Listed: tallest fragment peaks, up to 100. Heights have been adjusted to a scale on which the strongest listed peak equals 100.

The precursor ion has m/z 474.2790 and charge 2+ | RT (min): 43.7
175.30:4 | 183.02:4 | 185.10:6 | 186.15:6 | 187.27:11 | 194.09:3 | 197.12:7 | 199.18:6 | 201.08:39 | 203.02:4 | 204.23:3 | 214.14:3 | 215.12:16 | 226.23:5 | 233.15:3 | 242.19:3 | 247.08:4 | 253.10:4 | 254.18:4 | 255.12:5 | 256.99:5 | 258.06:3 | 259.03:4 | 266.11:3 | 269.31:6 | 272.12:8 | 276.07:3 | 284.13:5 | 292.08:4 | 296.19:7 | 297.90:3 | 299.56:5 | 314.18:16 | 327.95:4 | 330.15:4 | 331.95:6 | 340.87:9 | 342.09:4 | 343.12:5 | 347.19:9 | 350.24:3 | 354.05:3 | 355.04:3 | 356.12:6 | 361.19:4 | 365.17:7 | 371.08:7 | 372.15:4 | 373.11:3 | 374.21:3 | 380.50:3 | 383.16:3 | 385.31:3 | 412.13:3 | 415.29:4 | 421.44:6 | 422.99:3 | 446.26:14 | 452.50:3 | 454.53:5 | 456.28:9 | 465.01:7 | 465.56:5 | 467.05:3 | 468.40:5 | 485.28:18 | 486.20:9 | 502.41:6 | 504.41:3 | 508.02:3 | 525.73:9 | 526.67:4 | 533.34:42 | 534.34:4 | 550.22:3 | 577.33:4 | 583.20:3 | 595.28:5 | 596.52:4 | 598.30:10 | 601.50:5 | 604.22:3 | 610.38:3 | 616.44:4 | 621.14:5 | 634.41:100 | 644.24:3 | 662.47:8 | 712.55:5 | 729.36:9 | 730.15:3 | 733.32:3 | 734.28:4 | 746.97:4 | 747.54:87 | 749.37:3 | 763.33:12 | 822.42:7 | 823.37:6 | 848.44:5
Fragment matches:
276.07 → y2
347.19 → y3
446.26 → y4
533.34 → y5
634.41 → y6
747.54 → y7
201.08 → b2
314.18 → b3
415.29 → b4
330.15 → y3-NH3
729.36 → y7-H2O
296.19 → b3-H2O
534.34 → y5 M+1
Interpretation: SLLTSVATR
Posterior probability: 99%
Competing matches: none
Molecular formula: C40H74N12O14 | Calculated mass: 946.5447 Da | Explained intensity: 43% | Bonds covered: 6 of 8 | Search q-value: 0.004 | Protein match: Isoleucine--tRNA ligase, mitochondrial (Iars2, Q8BIJ6) | Stretches of unproven order: S1-L2, T8-R9

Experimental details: This one is from Mus musculus. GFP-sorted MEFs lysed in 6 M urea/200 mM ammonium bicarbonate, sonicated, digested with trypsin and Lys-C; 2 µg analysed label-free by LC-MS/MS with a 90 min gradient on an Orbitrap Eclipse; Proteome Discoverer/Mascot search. The sample: material: oncogene-expressing (E1A, HRas G12V) mouse embryonic fibroblasts; genotype: Rnf144b knockdown (shRNA); medium: DMEM with 10% FBS. Protease used: trypsin. Note that the data were acquired on Orbitrap Eclipse with HCD fragmentation. Expect fragment mass errors of up to 0.5 m/z.